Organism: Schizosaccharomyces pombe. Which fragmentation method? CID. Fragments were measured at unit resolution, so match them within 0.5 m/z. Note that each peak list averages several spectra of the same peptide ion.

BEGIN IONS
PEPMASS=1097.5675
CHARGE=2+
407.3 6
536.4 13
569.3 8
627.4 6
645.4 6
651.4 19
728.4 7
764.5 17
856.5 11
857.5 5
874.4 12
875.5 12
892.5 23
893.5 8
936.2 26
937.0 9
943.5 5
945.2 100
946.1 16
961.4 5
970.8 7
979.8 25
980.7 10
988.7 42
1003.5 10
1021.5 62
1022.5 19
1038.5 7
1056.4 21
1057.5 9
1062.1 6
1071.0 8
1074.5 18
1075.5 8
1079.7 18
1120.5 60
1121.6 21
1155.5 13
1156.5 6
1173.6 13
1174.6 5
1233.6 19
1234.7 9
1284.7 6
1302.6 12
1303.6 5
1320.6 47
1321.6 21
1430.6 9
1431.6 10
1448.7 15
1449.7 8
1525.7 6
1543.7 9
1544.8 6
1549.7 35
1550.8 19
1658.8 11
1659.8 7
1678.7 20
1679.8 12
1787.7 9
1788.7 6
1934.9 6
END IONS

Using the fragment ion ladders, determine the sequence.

Converting the precursor at m/z 1097.5675 (2+) to neutral mass gives 2193.120 Da.

y ladder, read from the C-terminal end, beginning with water plus a proton (19.018):
y? 407.3: +388.3 = an unresolved gap
y? 536.4: +129.1 = E
y? 651.4: +115.0 = D
y? 764.5: +113.1 = L/I
y? 892.5: +128.0 = K/Q
y? 1021.5: +129.0 = E
y? 1120.5: +99.0 = V
y? 1233.6: +113.1 = L/I
y? 1320.6: +87.0 = S
y? 1448.7: +128.1 = K/Q
y? 1549.7: +101.0 = T
y? 1678.7: +129.0 = E
Remainder from the last y ion to MH+: 515.4 = an unresolved gap

b-ion ladder, read starting at the N-terminus, from a single proton (1.007):
b? 645.4: +644.4 = an unresolved gap
b? 874.4: +229.0 = a gap, perhaps D + N, or K/Q + T
b? 961.4: +87.0 = S
b? 1074.5: +113.1 = L/I
b? 1173.6: +99.1 = V
b? 1302.6: +129.0 = E
b? 1430.6: +128.0 = K/Q
b? 1543.7: +113.1 = L/I
b? 1658.8: +115.1 = D
b? 1787.7: +128.9 = E
b? 1934.9: +147.2 = F
Between the last b ion and the whole peptide (MH+ - H2O): 241.2 = a gap, perhaps K/Q + L/I

So far the sequence reads [515.4 Da]ET(K/Q)SLVE(K/Q)LDEF[241.2 Da], with masses in place of the unread parts. Leu and Ile weigh the same, so both are written L.

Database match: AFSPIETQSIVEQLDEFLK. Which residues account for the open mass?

Gap 515.4 -> AFSPI (515.274)
Gap 241.2 -> LK (241.179)
Whole peptide: calculated 2193.121 Da, measured 2193.120.

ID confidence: high, 99%
Assigned peaks:
- 407.3: y3
- 536.4: y4
- 651.4: y5
- 764.5: y6
- 892.5: y7
- 1021.5: y8
- 1120.5: y9
- 1233.6: y10
- 1320.6: y11
- 1448.7: y12
- 1549.7: y13
- 1678.7: y14
- 945.2: y16++
- 988.7: y17++
- 1062.1: y18++
- 645.4: b6
- 874.4: b8
- 961.4: b9
- 1074.5: b10
- 1173.6: b11
- 1302.6: b12
- 1430.6: b13
- 1543.7: b14
- 1658.8: b15
- 1787.7: b16
- 1934.9: b17
- 1003.5: y8-H2O
- 1431.6: y12-NH3
- 936.2: y16-H2O++
- 627.4: b6-H2O
- 728.4: b7-H2O
- 856.5: b8-H2O
- 943.5: b9-H2O
- 1056.4: b10-H2O
- 1155.5: b11-H2O
- 1284.7: b12-H2O
- 1525.7: b14-H2O
- 893.5: y7 isotope
- 1022.5: y8 isotope
- 1075.5: b10 isotope
- 1121.6: y9 isotope
- 1174.6: b11 isotope
- 1234.7: y10 isotope
- 1321.6: y11 isotope
- 1449.7: y12 isotope
- 1544.8: b14 isotope
- 1550.8: y13 isotope
- 1659.8: b15 isotope
- 1679.8: y14 isotope
- 1788.7: b16 isotope